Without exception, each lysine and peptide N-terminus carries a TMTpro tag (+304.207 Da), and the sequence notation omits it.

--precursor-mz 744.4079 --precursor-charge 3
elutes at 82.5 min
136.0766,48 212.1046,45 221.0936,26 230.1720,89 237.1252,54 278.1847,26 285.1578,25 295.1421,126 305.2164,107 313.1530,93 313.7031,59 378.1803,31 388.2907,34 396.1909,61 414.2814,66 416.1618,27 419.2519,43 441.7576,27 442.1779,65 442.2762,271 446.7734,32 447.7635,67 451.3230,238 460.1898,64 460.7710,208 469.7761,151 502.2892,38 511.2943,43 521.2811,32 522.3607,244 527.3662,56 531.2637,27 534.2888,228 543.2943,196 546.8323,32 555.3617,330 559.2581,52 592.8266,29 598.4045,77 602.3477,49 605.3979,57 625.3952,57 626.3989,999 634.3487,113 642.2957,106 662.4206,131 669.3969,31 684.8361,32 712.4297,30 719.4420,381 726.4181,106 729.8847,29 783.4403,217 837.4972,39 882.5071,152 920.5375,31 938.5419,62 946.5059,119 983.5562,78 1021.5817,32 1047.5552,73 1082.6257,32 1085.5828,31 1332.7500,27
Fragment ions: 626.40 b3; 719.44 y5-CH4SO; 555.36 b2; 442.28 b1; 522.36 y2; 451.32 y1; 534.29 b8-H2O^2; 783.44 y5; 460.77 b7-H2O^2; 543.29 b8^2; 882.51 y6-CH4SO; 469.78 b7^2; 662.42 y4-CH4SO; 946.51 y6; 634.35 b10-H2O^2; 305.22 tag ion; 726.42 y4; 313.15 int PGGT; 983.56 y7-CH4SO; 598.40 a3; 1047.56 y7; 414.28 a1; 460.19 int PGGTM[Oxidation]; 938.54 b7; 313.70 b3^2; 605.40 y3-CH4SO; 527.37 a2; 559.26 int PGGTM[Oxidation]V; 136.08 imm(Y); 212.10 int PGG; 419.25 b6^2; 837.50 b6; 1082.63 y8-CH4SO; 1021.58 b8-CH4SO; 1085.58 b8; 669.40 y3; 920.54 b7-H2O; 592.83 b9^2; 221.09 int YG; 278.18 b2^2
Ranked matches:
#1 HLAPGGTM[Oxidation]VTYGGM[Oxidation]AK [99%]
Elemental formula: C85[13C]14H161N21[15N]4O28S2
Theoretical neutral mass: 2230.1735 Da
Intensity explained: 82%
Backbone bonds with an ion: 13 of 15
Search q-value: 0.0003
Order taken from the database: P4-G6

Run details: Biological source: Mus musculus. Recorded for this sample: run type: fraction series; material: hippocampus; fraction: 1. Proteins were proteolysed with trypsin. The mass spectrometer used was Orbitrap Exploris 480, with HCD as the fragmentation method.